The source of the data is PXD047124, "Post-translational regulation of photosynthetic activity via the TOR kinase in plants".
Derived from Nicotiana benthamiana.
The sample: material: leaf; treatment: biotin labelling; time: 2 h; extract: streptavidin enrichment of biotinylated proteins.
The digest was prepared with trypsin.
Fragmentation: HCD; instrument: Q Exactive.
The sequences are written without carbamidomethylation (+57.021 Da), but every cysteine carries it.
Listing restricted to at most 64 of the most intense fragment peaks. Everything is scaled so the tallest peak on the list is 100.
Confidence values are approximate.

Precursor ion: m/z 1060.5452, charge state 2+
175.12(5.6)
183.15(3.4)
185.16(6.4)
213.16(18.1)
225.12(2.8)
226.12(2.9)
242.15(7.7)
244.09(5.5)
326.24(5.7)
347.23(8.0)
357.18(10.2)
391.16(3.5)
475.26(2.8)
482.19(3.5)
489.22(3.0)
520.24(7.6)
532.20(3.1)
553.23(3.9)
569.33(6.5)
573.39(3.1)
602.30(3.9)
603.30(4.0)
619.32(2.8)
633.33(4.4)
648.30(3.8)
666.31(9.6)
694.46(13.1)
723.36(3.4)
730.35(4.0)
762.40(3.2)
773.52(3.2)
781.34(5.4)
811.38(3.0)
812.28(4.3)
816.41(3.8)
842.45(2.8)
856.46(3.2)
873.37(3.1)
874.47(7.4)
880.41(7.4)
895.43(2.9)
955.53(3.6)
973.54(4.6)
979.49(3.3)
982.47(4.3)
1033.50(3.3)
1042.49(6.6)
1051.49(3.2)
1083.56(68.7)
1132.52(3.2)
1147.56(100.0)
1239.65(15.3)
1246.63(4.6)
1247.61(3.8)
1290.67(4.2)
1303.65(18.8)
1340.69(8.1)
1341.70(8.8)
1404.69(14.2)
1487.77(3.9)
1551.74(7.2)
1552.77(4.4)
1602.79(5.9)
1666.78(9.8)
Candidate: VLLQDFTGVPAVVDLACM[Oxidation]R, near certain
PTMs: oxidation on M18 | Chemical formula: C93H154N24O28S2 | Calculated mass: 2119.0806 Da | Bonds covered: 14 of 18
Fragment ions: y1 = 175.12; a2 = 185.16; b2 = 213.16; internal LQ = 242.15; internal QD = 244.09; b3 = 326.24; internal LQD = 357.18; internal QDF = 391.16; y3 = 482.19; y4-CH4SO = 489.22; y4 = 553.23; b5 = 569.33; y5 = 666.31; y6 = 781.34; y7-CH4SO = 816.41; b8-H2O = 856.46; b8 = 874.47; y7 = 880.41; b9-H2O = 955.53; b9 = 973.54; y10-CH4SO = 1083.56; y10 = 1147.56; y12-CH4SO = 1239.65; y11 = 1246.63; y12 = 1303.65; y13 = 1404.69; y14-CH4SO = 1487.77; y15-CH4SO = 1602.79; y15 = 1666.78